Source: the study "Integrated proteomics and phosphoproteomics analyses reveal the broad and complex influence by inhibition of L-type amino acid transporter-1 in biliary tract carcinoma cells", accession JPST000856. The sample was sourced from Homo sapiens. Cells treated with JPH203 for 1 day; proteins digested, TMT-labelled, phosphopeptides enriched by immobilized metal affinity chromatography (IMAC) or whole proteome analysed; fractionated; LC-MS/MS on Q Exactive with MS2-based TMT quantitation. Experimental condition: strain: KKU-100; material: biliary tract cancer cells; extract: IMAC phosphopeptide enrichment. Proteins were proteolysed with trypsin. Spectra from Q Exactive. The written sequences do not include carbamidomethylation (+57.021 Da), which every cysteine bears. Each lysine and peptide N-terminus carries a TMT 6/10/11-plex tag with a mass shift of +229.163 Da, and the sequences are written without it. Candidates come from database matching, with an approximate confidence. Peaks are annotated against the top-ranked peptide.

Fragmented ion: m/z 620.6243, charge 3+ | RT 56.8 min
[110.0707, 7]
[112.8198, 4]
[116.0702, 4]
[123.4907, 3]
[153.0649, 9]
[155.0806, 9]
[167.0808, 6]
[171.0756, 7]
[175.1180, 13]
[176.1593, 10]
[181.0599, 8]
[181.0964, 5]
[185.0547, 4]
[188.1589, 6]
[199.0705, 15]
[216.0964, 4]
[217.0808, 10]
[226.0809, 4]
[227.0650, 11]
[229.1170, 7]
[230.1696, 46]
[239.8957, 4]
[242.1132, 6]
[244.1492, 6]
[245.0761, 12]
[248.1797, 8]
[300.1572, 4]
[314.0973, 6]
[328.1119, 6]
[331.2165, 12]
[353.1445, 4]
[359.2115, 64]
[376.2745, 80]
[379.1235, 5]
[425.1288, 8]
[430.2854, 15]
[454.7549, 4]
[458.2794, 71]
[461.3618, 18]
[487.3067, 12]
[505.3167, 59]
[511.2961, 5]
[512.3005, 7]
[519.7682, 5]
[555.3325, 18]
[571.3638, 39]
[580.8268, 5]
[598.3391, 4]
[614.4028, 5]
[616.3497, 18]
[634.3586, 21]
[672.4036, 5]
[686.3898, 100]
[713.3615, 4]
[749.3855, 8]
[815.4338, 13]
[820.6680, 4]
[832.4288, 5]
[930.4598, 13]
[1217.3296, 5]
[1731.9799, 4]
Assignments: 376.2745 -> y1, 505.3167 -> y2, 634.3586 -> y3, 749.3855 -> y4, 359.2115 -> b1, 458.2794 -> b2, 571.3638 -> b3, 686.3898 -> b4, 815.4338 -> b5, 930.4598 -> b6, 487.3067 -> y2-H2O, 616.3497 -> y3-H2O, 832.4288 -> y5-H3PO4, 331.2165 -> a1, 430.2854 -> a2, 217.0808 -> internal DE-CO, 227.0650 -> internal DE-H2O, 229.1170 -> internal LD, 245.0761 -> internal DE, 230.1696 -> whole tag
Best hit: EVLDEDT(+79.97)DEEK
Confidence: near certain, 99%
Other possibilities: none in contention
Chemical formula: C69[13C]8H125N14[15N]2O34P
Monoisotopic mass: 1858.8491 Da
Explained intensity: 70%
Bonds covered: 10 of 10
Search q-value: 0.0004
Protein match: Rab GTPase-activating protein 1 (RABGAP1, Q9Y3P9)
Organism: Homo sapiens
Order not shown by the fragments: none